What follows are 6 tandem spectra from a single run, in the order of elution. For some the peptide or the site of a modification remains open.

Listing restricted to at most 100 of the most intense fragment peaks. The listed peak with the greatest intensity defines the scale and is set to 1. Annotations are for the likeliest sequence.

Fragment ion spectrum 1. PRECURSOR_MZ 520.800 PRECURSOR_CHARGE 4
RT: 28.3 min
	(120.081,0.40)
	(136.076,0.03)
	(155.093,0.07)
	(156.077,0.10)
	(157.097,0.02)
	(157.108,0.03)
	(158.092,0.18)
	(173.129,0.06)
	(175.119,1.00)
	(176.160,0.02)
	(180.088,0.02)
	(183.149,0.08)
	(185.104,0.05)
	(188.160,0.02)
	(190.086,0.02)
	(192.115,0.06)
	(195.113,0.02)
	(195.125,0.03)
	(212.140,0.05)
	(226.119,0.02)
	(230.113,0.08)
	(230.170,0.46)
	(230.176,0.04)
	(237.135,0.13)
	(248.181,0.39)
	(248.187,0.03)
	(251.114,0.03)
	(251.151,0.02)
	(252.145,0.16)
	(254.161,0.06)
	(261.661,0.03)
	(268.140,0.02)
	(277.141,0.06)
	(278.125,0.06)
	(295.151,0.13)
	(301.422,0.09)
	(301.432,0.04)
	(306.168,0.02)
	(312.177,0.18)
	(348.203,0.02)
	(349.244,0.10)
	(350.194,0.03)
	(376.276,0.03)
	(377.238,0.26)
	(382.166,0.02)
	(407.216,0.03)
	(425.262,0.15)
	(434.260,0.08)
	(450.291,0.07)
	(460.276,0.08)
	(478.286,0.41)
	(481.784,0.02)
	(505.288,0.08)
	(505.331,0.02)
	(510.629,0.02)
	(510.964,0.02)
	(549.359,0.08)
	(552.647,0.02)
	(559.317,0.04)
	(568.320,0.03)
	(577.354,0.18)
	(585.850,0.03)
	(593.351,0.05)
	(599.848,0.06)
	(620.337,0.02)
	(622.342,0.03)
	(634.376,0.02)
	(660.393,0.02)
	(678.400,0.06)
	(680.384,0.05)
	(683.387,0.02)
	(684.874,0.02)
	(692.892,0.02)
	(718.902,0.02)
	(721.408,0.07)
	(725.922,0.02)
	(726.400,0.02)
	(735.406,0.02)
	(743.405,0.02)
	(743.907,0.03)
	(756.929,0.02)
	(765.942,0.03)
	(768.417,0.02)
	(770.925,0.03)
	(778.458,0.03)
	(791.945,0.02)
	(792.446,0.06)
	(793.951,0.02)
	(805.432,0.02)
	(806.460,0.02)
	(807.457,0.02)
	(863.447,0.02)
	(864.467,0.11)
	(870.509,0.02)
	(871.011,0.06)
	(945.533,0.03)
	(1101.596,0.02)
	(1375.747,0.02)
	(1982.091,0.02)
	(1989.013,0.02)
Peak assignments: 120.081 -> imm(F) | 157.108 -> y1-H2O | 158.092 -> y1-NH3 | 175.119 -> y1 | 230.113 -> int. TQ | 230.170 -> tag ion | 251.151 -> int. LH | 254.161 -> int. RP | 261.661 -> y4^2 | 295.151 -> y2-NH3 | 312.177 -> y2 | 348.203 -> int. PLH | 349.244 -> a1 | 377.238 -> b1 | 425.262 -> y3 | 450.291 -> a2 | 460.276 -> b2-H2O | 478.286 -> b2 | 481.784 -> b6^2 | 505.288 -> y4-NH3 | 549.359 -> a3 | 559.317 -> y10^2 | 568.320 -> y15^3 | 577.354 -> b3 | 593.351 -> y5 | 599.848 -> b8-NH3^2 | 660.393 -> b4-H2O | 678.400 -> b4 | 680.384 -> y6 | 735.406 -> b11-NH3^2 | 743.405 -> y13-NH3^2 | 743.907 -> y13-NH3^2 M+1 | 770.925 -> b12-NH3^2 | 792.446 -> y14-H2O^2 | 806.460 -> b5 | 807.457 -> b5 M+1 | 864.467 -> y8 | 945.533 -> b6-NH3
Top candidate: [TMT6plex]-FTVTQRPRPSSAPLHR at M+1
Est. probability: 0.99
Modified residues: a TMT 6/10/11-plex tag on the N-terminus
Calculated mass: 2078.1700 Da
Cleavages seen: 13 of 15
Source protein: Basement membrane-specific heparan sulfate proteoglycan core protein (Hspg2, E9PZ16)
Protein positions: 1011-1026

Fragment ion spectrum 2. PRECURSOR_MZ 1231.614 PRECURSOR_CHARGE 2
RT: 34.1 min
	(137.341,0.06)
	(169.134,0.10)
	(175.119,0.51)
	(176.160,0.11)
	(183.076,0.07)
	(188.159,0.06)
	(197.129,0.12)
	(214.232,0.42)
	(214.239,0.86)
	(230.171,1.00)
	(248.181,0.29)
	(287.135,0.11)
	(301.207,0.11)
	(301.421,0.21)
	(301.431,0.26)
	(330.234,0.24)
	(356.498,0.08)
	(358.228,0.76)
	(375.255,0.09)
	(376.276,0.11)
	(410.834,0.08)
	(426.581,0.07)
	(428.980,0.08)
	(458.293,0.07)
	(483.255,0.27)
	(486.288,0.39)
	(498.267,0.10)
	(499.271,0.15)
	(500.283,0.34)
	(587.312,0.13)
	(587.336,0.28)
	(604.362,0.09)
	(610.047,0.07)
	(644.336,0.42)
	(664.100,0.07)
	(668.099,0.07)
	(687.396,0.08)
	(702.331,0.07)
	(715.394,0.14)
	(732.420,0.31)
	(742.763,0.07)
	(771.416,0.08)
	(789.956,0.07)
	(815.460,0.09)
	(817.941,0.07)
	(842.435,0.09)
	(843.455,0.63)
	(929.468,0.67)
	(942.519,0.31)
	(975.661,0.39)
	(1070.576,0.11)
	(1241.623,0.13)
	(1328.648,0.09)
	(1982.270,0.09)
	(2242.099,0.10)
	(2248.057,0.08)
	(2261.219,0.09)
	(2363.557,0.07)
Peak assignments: 175.119 -> y1 | 230.171 -> tag ion | 287.135 -> y2-NH3 | 330.234 -> a1 | 358.228 -> b1 | 458.293 -> a2 | 483.255 -> y4-NH3 | 486.288 -> b2 | 500.283 -> y4 | 587.312 -> y5 | 587.336 -> b3 | 687.396 -> a4 | 715.394 -> b4 | 815.460 -> a5 | 842.435 -> y8-CH4SO | 843.455 -> b5 | 929.468 -> y9-CH4SO | 942.519 -> b6 | 1070.576 -> b7
Top candidate: [TMT6plex]-QQTQQVQSPVDSATM[Oxidation]SPVER at M+1
Est. probability: 0.70
Also possible: [TMT6plex]-QQTQQVQSP[Oxidation]VDSATMSPVER at M+1 (prob. 0.30)
Localization is not certain.
Source protein: RAS protein activator like 2 (Rasal2, E9PW37)
Protein positions: 1086-1105

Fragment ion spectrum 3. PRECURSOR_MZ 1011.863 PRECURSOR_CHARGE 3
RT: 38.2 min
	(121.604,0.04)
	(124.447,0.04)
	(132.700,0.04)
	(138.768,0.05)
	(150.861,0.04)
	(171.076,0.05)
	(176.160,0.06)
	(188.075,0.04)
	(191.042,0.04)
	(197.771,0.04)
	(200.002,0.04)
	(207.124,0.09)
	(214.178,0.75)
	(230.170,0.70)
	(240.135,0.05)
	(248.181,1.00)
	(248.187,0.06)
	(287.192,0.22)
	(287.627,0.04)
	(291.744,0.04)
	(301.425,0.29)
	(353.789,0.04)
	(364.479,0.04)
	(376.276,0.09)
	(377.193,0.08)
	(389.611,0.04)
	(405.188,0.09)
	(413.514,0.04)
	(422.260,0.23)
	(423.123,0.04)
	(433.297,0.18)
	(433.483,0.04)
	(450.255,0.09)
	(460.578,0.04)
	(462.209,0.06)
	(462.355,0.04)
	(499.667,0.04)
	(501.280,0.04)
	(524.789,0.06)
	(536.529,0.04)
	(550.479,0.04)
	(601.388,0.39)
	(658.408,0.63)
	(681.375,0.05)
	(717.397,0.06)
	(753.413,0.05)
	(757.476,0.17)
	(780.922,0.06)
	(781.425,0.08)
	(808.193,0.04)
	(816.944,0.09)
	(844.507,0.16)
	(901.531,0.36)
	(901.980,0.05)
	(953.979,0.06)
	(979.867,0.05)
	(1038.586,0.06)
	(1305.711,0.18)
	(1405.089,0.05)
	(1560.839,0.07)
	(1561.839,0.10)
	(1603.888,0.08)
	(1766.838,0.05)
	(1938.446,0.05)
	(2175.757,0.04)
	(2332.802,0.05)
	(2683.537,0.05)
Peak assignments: 230.170 -> tag ion | 287.192 -> b1 | 376.276 -> y1 | 377.193 -> int. RGY | 405.188 -> int. P[Oxidation]GPH | 433.297 -> y2 | 462.209 -> int. P[Oxidation]GPHG | 601.388 -> y4 | 658.408 -> y5 | 757.476 -> y6 | 844.507 -> y7 | 901.531 -> y8 | 1038.586 -> y9 | 1305.711 -> y12
Top candidate: [TMT6plex]-GERGYPGSIGPTGAAGAP[Oxidation]GPHGSVGPAGK[TMT6plex]
Est. probability: 0.35
Also possible: something unlisted (prob. 0.65)

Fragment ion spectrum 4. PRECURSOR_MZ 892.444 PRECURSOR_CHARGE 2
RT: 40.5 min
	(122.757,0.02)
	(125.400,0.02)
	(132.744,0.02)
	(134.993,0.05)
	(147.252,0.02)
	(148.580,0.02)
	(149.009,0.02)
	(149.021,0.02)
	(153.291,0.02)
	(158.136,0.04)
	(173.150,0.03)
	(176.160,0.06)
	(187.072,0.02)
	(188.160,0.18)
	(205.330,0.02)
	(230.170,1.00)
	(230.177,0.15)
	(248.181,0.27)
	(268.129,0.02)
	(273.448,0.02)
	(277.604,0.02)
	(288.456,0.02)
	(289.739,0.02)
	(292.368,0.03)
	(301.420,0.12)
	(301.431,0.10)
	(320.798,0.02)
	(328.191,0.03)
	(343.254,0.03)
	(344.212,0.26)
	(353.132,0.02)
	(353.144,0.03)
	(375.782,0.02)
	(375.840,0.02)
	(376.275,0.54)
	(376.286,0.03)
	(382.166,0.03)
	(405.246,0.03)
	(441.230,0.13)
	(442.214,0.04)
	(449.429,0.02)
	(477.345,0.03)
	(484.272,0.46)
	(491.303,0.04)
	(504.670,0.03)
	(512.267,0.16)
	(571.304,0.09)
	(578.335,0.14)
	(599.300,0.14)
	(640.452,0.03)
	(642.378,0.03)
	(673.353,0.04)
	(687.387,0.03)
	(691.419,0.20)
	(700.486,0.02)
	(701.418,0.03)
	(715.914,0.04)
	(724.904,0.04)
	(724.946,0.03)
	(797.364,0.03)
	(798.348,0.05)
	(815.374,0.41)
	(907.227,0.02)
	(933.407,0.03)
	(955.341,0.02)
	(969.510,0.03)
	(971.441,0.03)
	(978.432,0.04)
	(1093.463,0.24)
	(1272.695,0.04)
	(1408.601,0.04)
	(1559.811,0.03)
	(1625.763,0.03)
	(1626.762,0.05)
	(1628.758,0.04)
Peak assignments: 230.170 -> tag ion | 344.212 -> b1 | 376.275 -> y1 | 441.230 -> b2 | 484.272 -> a3 | 491.303 -> y2 | 512.267 -> b3 | 571.304 -> a4 | 578.335 -> y3 | 599.300 -> b4 | 691.419 -> y4 | 797.364 -> b6-H2O | 798.348 -> b6-NH3 | 815.374 -> b6 | 969.510 -> y6 | 978.432 -> b7 | 1093.463 -> b8 | 1408.601 -> b11
Top candidate: [TMT6plex]-NN[Ammonia-loss]ASTDYDLSDK[TMT6plex]
Est. probability: 0.75
Also possible: something unlisted (prob. 0.25)

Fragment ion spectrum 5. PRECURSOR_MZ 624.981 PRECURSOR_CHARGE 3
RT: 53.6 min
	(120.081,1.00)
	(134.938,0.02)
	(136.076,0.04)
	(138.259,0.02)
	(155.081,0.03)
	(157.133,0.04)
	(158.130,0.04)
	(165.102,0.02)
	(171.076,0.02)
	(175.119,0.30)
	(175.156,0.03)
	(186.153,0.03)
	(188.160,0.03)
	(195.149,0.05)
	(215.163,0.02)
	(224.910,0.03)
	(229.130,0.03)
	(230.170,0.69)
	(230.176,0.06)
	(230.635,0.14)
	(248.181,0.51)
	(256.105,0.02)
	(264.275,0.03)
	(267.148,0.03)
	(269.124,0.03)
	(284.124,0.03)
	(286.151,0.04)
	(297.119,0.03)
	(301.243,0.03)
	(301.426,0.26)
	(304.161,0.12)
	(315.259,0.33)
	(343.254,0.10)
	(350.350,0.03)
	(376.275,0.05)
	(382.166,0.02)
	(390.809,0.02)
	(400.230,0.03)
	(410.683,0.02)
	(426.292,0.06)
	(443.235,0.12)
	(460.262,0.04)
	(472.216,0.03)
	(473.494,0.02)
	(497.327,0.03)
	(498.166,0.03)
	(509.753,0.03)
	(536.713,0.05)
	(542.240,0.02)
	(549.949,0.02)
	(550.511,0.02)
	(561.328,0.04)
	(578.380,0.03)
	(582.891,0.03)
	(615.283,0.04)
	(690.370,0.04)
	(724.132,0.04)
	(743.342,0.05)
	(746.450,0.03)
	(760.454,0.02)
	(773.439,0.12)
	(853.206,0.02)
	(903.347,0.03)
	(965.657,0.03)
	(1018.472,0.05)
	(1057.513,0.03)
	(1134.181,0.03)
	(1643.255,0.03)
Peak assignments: 120.081 -> imm(F) | 175.119 -> y1 | 230.170 -> tag ion | 230.635 -> y3^2 | 286.151 -> y2-H2O | 304.161 -> y2 | 315.259 -> a1 | 343.254 -> b1 | 426.292 -> b2-CH4SO | 443.235 -> y3-NH3 | 460.262 -> y3 | 497.327 -> b3-CH4SO | 561.328 -> b3 | 615.283 -> y5-NH3 | 690.370 -> b4 | 743.342 -> y6-NH3 | 773.439 -> b5-CH4SO | 1018.472 -> y8-NH3
Top candidate: [TMT6plex]-IM[Oxidation]AEFFQQGDRER at M+1
Est. probability: 0.99
Modified residues: a TMT 6/10/11-plex tag on the N-terminus and oxidation on M2
Calculated mass: 1870.9199 Da
Cleavages seen: 6 of 12

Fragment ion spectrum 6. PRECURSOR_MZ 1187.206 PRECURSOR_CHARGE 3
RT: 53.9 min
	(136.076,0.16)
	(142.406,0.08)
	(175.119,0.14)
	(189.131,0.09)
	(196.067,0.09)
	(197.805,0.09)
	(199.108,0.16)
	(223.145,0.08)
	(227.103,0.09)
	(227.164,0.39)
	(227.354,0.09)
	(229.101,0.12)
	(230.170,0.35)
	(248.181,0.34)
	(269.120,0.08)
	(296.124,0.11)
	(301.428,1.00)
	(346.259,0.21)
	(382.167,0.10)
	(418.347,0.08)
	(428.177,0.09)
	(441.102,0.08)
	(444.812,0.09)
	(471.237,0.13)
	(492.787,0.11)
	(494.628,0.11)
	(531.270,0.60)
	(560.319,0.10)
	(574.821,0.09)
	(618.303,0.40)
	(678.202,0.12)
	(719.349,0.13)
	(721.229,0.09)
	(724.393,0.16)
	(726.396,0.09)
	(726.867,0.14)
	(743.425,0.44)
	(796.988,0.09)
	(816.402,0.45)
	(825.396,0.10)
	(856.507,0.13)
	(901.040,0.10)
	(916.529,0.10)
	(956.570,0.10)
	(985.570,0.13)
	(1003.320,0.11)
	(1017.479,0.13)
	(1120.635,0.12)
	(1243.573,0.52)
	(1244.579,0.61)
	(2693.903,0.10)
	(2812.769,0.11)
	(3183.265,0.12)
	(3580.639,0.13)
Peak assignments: 136.076 -> imm(Y) | 175.119 -> y1 | 230.170 -> tag ion | 428.177 -> int. PESN | 492.787 -> b6^2 | 531.270 -> y5 | 618.303 -> y6 | 719.349 -> y7 | 726.396 -> b4-NH3 | 743.425 -> b4 | 816.402 -> y8 | 856.507 -> b5 | 1017.479 -> y10 | 1243.573 -> y12 | 1244.579 -> y12 M+1
Top candidate: [TMT6plex]-RVEELQYMGDESSANSSSDPESNPTSPMAGR at M+2
Est. probability: 0.85
Also possible: something unlisted (prob. 0.15)
Modified residues: a TMT 6/10/11-plex tag on the N-terminus
Calculated mass: 3556.5885 Da
Cleavages seen: 10 of 30

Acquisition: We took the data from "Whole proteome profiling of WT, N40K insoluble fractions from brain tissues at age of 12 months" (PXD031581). Sample organism: Mus musculus. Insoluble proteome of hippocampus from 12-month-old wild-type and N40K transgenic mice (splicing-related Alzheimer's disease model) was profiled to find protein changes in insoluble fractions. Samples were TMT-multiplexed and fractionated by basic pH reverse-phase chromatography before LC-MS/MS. Recorded for this sample: run type: fraction series; material: hippocampus; time: 12 months of age; extract: RIPA-insoluble fraction (8 M urea, 2% SDS); tmt mix: wild type and N40K transgenic; fraction: 25. The proteins were cleaved with trypsin. Which instrument and fragmentation? Q Exactive HF and HCD.